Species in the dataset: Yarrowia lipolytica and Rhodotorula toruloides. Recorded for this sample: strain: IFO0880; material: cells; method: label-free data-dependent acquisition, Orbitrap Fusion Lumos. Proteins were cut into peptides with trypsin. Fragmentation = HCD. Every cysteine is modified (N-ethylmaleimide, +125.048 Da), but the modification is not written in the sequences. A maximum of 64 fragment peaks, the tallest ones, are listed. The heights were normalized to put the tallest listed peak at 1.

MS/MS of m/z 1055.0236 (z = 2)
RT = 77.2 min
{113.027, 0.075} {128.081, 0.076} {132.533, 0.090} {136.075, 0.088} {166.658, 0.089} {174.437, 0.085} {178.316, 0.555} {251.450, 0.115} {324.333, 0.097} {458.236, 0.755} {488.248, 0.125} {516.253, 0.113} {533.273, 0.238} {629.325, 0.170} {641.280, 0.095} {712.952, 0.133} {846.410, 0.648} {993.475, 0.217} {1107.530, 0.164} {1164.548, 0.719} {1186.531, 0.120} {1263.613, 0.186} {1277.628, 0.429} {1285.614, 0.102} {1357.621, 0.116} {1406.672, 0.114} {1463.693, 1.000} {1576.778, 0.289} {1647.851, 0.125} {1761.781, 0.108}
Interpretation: YLANAIGEIGNFPYQPGER
Match confidence: very strong
Elemental formula: C96H141N25O29 | Monoisotopic mass: 2108.0327 Da | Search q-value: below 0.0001 | Neutral mass: 2108.033 Da
Peaks accounted for: 136.075 = immonium Y, 458.236 = y4, 533.273 = b5, 629.325 = b6-NH3, 846.410 = y7, 993.475 = y8, 1107.530 = y9, 1164.548 = y10, 1277.628 = y11, 1406.672 = y12, 1463.693 = y13, 1576.778 = y14